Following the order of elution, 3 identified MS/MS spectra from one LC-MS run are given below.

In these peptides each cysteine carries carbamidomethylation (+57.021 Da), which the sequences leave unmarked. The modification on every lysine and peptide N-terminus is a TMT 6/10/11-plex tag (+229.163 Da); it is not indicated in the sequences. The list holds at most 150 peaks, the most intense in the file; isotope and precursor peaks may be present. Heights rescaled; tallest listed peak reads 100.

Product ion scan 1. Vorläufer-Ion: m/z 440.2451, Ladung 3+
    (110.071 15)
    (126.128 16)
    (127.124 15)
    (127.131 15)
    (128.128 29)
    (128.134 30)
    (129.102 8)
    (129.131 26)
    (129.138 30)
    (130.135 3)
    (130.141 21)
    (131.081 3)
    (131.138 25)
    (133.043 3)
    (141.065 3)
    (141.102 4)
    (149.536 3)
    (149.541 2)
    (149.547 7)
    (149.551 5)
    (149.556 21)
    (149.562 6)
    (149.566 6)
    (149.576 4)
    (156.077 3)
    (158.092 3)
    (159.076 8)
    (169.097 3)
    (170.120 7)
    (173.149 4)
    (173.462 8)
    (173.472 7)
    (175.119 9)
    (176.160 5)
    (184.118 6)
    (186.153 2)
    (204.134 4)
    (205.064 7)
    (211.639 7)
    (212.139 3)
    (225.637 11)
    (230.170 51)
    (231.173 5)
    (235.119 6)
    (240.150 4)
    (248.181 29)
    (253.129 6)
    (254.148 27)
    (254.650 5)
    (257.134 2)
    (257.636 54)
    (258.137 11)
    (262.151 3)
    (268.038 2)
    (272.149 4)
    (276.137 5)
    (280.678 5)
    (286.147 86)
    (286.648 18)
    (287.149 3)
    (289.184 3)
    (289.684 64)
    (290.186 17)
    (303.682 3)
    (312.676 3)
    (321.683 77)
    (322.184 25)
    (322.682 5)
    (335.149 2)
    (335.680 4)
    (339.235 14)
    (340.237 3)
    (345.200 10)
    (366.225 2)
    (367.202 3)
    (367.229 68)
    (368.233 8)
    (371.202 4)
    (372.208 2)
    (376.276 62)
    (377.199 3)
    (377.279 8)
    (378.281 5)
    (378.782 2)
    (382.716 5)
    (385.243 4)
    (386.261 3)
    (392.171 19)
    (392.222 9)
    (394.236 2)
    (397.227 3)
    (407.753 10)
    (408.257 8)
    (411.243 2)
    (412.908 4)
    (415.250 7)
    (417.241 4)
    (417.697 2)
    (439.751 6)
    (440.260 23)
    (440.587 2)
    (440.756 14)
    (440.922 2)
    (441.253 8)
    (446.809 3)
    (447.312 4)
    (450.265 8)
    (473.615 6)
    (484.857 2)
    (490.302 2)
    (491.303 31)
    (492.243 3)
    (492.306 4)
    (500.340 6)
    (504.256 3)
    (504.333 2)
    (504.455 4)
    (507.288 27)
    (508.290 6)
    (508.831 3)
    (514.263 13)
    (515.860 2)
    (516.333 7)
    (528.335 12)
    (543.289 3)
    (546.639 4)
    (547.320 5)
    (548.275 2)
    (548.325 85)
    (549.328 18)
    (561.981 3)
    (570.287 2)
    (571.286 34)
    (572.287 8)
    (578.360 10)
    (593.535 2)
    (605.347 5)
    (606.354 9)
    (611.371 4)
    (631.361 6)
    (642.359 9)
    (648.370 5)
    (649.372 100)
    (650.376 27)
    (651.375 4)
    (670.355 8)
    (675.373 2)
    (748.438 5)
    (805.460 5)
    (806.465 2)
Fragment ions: H immonium 110.071, reporter 126.128, reporter 127.124, reporter 127.131, reporter 128.128, reporter 128.134, reporter 129.131, reporter 129.138, reporter 130.135, reporter 130.141, int. TG-CO 131.081, reporter 131.138, int. TG-H2O 141.065, int. TG 159.076, b1²⁺ 184.118, int. M(+15.99)G 205.064, intact tag 230.170, intact tag 13C 231.173, b2²⁺ 257.636, b2²⁺ 13C 258.137, b3²⁺ 286.147, b3²⁺ 13C 286.648, b3²⁺ 13C2 287.149, b4²⁺ 335.680, a1 339.235, a1 13C 340.237, b1 367.229, b1 13C 368.233, y1 376.276, b5-H2O²⁺ 377.199, y1 13C 377.279, b2-CH4SO 450.265, y2 491.303, y2 13C 492.306, b3-CH4SO 507.288, b3-CH4SO 13C 508.290, b2 514.263, a3 543.289, y3 548.325, y3 13C 549.328, b3 571.286, b3 13C 572.287, b4-CH4SO 606.354, y4-H2O 631.361, a4 642.359, y4 649.372, y4 13C 650.376, y4 13C2 651.375, b4 670.355, y5 748.438, y6 805.460, y6 13C 806.465
Call: HM(+15.99)GVTGDK
How sure: confident

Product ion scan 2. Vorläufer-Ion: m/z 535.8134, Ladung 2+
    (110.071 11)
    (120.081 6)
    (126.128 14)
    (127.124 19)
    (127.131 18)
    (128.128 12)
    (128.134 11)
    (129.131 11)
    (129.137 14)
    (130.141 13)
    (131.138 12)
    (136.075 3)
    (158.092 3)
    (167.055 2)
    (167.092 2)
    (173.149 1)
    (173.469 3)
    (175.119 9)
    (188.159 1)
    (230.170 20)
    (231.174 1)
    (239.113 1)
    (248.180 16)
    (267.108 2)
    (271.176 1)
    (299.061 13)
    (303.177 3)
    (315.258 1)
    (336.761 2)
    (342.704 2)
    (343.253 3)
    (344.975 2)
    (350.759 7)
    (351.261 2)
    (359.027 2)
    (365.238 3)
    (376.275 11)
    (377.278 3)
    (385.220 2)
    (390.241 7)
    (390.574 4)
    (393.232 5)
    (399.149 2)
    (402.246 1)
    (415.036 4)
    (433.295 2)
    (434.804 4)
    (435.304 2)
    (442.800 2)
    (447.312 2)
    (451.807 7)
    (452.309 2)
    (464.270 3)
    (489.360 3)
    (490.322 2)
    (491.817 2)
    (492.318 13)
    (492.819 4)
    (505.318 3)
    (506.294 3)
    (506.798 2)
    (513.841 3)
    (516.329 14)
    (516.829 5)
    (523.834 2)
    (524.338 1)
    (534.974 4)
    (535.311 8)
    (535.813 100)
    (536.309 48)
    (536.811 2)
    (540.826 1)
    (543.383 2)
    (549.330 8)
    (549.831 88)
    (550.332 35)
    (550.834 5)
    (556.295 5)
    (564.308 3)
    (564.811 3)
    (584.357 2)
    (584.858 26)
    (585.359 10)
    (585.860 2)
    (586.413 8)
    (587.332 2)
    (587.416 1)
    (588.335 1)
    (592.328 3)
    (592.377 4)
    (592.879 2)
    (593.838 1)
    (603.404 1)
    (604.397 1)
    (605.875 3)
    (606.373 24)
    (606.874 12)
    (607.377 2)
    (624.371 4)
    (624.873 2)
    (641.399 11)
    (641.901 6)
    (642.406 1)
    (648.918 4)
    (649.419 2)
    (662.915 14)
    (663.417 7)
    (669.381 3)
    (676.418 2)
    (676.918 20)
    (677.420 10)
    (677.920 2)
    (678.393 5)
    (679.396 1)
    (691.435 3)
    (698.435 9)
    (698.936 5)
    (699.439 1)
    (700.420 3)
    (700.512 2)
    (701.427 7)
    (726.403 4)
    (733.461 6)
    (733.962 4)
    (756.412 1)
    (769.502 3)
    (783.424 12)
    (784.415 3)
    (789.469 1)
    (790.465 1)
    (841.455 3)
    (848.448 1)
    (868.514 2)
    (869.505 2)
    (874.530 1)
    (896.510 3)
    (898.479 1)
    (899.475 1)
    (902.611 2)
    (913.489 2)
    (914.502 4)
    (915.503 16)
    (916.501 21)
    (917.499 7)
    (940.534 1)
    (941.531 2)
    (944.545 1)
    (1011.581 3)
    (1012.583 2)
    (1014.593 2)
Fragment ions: reporter 126.128, reporter 127.124, reporter 127.131, reporter 128.128, reporter 128.134, reporter 129.131, reporter 129.137, reporter 130.141, reporter 131.138, Y immonium 136.075, y1-NH3 158.092, y1 175.119, intact tag 230.170, intact tag 13C 231.174, y2-NH3 271.176, a1 365.238, y4-NH3 385.220, b1 393.232, y4 402.246, parent²⁺ 535.813, parent²⁺ 13C 536.309, parent²⁺ 13C2 536.811, b2 556.295, b3 669.381, y6 678.393, y6 13C 679.396, b4 726.403, b5 783.424, a6 868.514, b6 896.510
Call: YYLGGLR
How sure: fairly confident

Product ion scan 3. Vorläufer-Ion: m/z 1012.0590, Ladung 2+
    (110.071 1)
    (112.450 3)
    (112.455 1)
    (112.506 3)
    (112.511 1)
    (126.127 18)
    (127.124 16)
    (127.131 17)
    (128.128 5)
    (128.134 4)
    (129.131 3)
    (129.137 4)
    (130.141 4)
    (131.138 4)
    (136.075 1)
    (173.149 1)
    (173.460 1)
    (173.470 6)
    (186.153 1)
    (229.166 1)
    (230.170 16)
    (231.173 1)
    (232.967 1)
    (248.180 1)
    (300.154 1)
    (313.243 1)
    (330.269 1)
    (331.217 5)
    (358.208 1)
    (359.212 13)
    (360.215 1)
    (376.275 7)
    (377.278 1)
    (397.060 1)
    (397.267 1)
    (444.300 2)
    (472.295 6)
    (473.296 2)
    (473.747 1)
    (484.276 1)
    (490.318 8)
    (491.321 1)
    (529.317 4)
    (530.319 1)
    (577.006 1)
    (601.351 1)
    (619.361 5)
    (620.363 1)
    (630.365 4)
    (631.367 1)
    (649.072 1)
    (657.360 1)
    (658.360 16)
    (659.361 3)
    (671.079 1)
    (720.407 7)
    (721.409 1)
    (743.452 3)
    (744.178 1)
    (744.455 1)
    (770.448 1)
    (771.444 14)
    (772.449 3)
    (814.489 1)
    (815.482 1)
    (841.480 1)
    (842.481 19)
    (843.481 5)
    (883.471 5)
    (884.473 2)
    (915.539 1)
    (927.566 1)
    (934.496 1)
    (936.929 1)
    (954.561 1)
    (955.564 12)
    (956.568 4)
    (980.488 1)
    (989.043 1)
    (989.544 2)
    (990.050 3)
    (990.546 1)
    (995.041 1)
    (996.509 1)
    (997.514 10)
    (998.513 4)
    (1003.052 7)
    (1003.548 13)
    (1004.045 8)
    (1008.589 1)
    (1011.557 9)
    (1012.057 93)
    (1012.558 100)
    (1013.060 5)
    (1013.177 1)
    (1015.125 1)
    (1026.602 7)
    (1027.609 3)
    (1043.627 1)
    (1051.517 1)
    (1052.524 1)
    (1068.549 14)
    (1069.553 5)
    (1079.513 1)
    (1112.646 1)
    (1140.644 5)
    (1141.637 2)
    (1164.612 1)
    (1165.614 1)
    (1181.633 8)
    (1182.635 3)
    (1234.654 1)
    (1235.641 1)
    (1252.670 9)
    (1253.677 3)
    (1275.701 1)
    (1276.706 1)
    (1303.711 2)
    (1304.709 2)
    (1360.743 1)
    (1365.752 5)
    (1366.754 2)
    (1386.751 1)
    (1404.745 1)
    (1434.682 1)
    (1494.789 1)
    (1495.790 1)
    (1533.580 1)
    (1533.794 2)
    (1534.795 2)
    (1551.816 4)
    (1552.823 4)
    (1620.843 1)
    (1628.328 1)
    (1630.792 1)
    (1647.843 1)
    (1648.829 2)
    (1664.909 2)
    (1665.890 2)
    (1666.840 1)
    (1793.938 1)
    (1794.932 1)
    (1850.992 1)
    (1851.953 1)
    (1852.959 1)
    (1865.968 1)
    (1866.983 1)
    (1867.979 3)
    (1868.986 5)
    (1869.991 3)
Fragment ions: reporter 126.127, reporter 127.124, reporter 127.131, reporter 128.128, reporter 128.134, reporter 129.131, reporter 129.137, reporter 130.141, reporter 131.138, Y immonium 136.075, intact tag 230.170, intact tag 13C 231.173, int. LGE 300.154, a1 331.217, b1 359.212, b1 13C 360.215, y1 376.275, y1 13C 377.278, a2 444.300, b2 472.295, b2 13C 473.296, y2 490.318, y2 13C 491.321, b3 529.317, b3 13C 530.319, y3-H2O 601.351, y3 619.361, y3 13C 620.363, a4 630.365, a4 13C 631.367, b4 658.360, b4 13C 659.361, y4 720.407, y4 13C 721.409, a5 743.452, a5 13C 744.455, b5 771.444, b5 13C 772.449, a6 814.489, b6 842.481, b6 13C 843.481, y5 883.471, y5 13C 884.473, a7 927.566, b7 955.564, b7 13C 956.568, y6-NH3 980.488, y6 997.514, y6 13C 998.513, parent-H2O²⁺ 1003.052, parent-NH3²⁺ 1003.548, parent-NH3²⁺ 13C 1004.045, b8-H2O 1008.589, parent²⁺ 1012.057, parent²⁺ 13C 1012.558, parent²⁺ 13C2 1013.060, b8 1026.602, b8 13C 1027.609, y7-NH3 1051.517, y7-NH3 13C 1052.524, y7 1068.549, y7 13C 1069.553, a9 1112.646, b9 1140.644, y8-NH3 1164.612, y8-NH3 13C 1165.614, y8 1181.633, y8 13C 1182.635, y9-H2O 1234.654, y9-NH3 1235.641, y9 1252.670, y9 13C 1253.677, b10 1303.711, b10 13C 1304.709, y10 1365.752, y10 13C 1366.754, b11-H2O 1386.751, b11 1404.745, y11 1494.789, y11 13C 1495.790, b12 1533.794, y12-NH3 1534.795, y12 1551.816, y12 13C 1552.823, b13 1647.843, y13 1664.909
Call: ELGELALANYTENK
How sure: confident

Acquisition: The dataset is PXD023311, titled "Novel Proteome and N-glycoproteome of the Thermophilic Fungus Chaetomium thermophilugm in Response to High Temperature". Origin (species): Thermochaetoides thermophila. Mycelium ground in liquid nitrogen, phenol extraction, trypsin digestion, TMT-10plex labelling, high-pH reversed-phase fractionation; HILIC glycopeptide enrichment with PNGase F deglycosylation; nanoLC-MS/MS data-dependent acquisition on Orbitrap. Sample conditions: strain: CGMCC 3.17990; material: mycelium; medium: CCM medium; time: 3 days growth; temperature: 30, 50 and 55 °C mixed in one TMT set; fraction: 15. Protein digestion was performed with trypsin. MS/MS on Q Exactive Plus, fragmentation by HCD.